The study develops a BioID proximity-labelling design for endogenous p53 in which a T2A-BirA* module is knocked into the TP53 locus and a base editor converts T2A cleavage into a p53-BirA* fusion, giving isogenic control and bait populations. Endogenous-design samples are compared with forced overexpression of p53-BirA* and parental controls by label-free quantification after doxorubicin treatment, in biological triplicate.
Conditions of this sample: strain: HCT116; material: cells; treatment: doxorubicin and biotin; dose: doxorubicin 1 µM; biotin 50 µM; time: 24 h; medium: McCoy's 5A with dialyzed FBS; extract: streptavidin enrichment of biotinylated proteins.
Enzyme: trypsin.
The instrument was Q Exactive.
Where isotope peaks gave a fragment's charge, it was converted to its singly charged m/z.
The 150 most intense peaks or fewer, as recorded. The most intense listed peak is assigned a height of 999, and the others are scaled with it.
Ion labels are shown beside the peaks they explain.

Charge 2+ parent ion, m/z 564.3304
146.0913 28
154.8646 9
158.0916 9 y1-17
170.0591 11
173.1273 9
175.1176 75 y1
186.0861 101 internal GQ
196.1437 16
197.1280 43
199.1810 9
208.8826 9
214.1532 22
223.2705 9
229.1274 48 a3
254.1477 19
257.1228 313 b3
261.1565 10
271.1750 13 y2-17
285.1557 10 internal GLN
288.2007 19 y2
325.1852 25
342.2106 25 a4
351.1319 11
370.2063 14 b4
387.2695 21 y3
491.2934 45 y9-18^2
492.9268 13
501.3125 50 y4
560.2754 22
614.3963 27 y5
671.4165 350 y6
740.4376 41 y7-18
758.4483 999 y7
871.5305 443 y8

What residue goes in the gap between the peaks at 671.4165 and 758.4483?
It works out to 87.0318, which fits serine (S) (residue mass 87.0320).

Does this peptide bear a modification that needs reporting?
No, none to report.

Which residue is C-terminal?
Residue: arginine (R).

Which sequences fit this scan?
#1 AGQISGLNVLR, high

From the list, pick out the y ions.
y1, y2, y3, y4, y5, y6, y7 and y8.

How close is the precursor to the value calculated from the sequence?
The theoretical m/z is 564.3302, which gives an error of +0.3 ppm.

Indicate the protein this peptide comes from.
Stress-70 protein, mitochondrial (HSPA9, P38646), residues 208 to 218.

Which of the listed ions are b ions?
b3 and b4.